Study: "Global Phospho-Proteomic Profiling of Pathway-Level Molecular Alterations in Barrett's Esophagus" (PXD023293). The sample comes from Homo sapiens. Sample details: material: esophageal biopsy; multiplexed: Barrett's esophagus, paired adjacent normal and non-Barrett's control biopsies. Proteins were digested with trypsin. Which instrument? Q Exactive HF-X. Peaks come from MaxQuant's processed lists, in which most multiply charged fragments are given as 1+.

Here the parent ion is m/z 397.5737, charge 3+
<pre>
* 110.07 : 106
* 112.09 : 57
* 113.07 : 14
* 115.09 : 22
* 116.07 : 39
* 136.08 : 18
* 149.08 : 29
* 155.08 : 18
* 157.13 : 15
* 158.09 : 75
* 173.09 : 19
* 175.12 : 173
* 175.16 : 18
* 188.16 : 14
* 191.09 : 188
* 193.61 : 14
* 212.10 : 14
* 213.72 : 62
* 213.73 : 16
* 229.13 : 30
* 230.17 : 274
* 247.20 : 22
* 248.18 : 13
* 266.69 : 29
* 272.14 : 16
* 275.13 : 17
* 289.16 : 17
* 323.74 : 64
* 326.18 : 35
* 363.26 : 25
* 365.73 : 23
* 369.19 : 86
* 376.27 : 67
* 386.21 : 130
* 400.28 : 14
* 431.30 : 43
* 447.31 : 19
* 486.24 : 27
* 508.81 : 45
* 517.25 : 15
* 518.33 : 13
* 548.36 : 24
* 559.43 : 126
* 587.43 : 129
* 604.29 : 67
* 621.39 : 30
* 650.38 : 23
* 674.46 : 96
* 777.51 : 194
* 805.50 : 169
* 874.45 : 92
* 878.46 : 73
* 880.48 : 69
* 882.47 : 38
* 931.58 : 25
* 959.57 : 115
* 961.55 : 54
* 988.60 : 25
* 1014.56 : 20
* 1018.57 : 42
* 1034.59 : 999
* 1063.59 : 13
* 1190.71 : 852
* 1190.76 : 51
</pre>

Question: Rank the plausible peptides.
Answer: (tmt)-K(tmt)SMPGGR
Assignment confidence: confident

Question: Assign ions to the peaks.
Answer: 175.12 -> y1, 289.16 -> y3, 386.21 -> y4, 193.61 -> y4++, 517.25 -> y5, 604.29 -> y6, 587.43 -> b1, 674.46 -> b2, 805.50 -> b3, 959.57 -> b5, 508.81 -> b6++, 158.09 -> y1-NH3, 272.14 -> y3-NH3, 369.19 -> y4-NH3, 559.43 -> a1, 777.51 -> a3, 931.58 -> a5, 1190.71 -> prec, 212.10 -> internal PGG, 112.09 -> Imm-R-NH3, 230.17 -> whole tag

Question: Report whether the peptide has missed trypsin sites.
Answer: 1, C-terminal to K1.

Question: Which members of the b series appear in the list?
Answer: b1, b2, b3, b5 and b6.